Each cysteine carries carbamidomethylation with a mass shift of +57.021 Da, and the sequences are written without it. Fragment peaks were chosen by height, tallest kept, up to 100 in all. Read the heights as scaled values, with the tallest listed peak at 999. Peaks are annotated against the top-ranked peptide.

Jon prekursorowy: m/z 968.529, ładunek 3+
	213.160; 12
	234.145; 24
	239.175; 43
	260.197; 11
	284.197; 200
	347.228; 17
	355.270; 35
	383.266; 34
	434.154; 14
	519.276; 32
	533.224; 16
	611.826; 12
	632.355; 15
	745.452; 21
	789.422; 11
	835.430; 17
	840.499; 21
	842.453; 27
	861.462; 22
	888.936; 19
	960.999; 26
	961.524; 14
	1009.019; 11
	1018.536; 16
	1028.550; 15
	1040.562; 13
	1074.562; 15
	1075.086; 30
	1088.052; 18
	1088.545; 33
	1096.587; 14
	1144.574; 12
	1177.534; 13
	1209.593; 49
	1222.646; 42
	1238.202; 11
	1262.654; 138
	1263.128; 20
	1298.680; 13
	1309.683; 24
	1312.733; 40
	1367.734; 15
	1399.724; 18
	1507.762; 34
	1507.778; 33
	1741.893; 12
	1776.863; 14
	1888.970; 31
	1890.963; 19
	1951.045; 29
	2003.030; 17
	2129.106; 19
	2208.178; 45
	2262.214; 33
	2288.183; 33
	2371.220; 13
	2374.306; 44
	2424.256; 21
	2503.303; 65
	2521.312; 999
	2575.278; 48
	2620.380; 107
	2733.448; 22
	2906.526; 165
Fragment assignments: y(2) +SK = 234.145, y(3) +I = 347.228, y(5) +GD = 519.276, y(6) +I = 632.355, y(7) +L = 745.452, y(12) = 1312.733, y(18) = 1951.045, y(20) +EK = 2208.178, y(22) +TD = 2424.256, y(23) +P = 2521.312, y(24) +V = 2620.380, y(25) +I = 2733.448, b(3) +VAI = 284.197, b(4) +V = 383.266, y(8)-H2O = 842.453, y(23)-H2O = 2503.303, a(4) = 355.270, IV internal = 213.160
Top hit: VAIVPTDEKGNPVRDPIELDLIGDISK, fairly confident, 90%
Molecular formula: C128H215N33O43
Share of listed intensity explained: 58%
Bond coverage: 12 of 26
Neutral mass: 2902.565 Da

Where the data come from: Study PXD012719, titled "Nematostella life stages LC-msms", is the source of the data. organism=Nematostella vectensis. The digest was prepared with trypsin. Note that the instrument was Q Exactive. The software merged each recognised isotope cluster into one peak at charge 1.